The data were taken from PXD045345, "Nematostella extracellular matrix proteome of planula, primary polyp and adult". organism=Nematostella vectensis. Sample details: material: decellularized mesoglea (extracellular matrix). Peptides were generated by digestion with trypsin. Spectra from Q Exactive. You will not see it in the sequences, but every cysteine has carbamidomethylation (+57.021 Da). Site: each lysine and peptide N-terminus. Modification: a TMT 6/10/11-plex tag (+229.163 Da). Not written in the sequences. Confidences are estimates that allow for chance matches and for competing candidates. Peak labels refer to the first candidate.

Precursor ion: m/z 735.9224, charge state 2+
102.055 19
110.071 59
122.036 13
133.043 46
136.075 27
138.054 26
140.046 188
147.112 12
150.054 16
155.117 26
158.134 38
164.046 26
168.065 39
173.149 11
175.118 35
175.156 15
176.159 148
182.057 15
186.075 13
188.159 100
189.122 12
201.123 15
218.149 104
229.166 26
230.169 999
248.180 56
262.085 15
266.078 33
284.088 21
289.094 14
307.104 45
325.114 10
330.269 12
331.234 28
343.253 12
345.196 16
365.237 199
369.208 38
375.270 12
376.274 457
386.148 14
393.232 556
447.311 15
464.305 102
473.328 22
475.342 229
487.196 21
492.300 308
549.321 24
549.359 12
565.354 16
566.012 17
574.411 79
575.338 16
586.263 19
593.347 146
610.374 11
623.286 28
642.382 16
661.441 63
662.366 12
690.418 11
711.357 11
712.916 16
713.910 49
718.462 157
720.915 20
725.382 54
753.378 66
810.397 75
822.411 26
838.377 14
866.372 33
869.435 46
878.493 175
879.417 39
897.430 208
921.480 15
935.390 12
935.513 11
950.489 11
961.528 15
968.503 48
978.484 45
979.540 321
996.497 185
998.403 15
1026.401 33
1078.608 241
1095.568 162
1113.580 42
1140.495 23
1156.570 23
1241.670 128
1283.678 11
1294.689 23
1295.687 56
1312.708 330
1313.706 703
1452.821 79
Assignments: 376.274 = y1, 475.342 = y2, 574.411 = y3, 661.441 = y4, 718.462 = y5, 878.493 = y6, 979.540 = y7, 1078.608 = y8, 393.232 = b1, 492.300 = b2, 593.347 = b3, 753.378 = b4, 810.397 = b5, 897.430 = b6, 996.497 = b7, 1095.568 = b8, 961.528 = y7-H2O, 575.338 = b3-H2O, 879.417 = b6-H2O, 978.484 = b7-H2O, 365.237 = a1, 464.305 = a2, 565.354 = a3, 725.382 = a4, 869.435 = a6, 968.503 = a7, 201.123 = internal-VT, 262.085 = internal-TC, 133.043 = imm C(cam), 136.075 = imm Y, 230.169 = whole tag
Proposed sequence: YVTCGSVVK (confidence 99%)
Mods: only the fixed ones | Calculated monoisotopic mass: 1469.8318 Da | Bonds covered: 8 of 8 | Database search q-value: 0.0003 | Protein: MIR domain-containing protein (NEMVEDRAFT_v1g240417, A7RSN3) | Organism: Nematostella vectensis | Observed mass: 1469.830 Da | Order not shown by the fragments: none